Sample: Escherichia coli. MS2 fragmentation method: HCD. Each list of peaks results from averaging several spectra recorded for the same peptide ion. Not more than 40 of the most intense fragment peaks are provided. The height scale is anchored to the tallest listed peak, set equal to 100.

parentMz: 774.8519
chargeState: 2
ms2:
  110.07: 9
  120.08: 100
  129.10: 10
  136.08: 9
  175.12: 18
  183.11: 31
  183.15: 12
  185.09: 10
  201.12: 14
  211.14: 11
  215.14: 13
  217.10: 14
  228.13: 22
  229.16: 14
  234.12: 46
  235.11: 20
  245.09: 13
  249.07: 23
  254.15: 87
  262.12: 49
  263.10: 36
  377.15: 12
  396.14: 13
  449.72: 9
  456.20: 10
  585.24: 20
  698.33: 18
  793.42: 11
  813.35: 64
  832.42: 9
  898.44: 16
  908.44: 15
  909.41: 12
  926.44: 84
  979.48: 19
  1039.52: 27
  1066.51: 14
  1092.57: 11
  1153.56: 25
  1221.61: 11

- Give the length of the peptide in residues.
  13 residues long.

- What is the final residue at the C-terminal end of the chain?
  D, that is, aspartate.

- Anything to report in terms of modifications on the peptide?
  No, none to report.

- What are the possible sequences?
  {"FNGHELDIINFDD": "secure, 99%"}

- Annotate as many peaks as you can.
  110.07: imm(H), 120.08: imm(F), 228.13: int IN, 234.12: a2, 235.11: int FD-CO, 245.09: b2-NH3, 249.07: y2, 262.12: b2, 263.10: int FD, 377.15: int NFD, 396.14: y3, 456.20: b4, 585.24: b5, 698.33: b6, 813.35: b7, 898.44: a8, 909.41: b8-NH3, 926.44: b8, 1039.52: b9, 1153.56: b10

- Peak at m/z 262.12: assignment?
  m/z 262.12: b2, the first 2 residues (FN), charge 1+.

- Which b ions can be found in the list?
  b2, b4, b5, b6, b7, b8, b9 and b10.

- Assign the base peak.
  That's imm(F) at m/z 120.08, in other words the immonium ion of phenylalanine.

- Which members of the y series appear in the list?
  y2 and y3.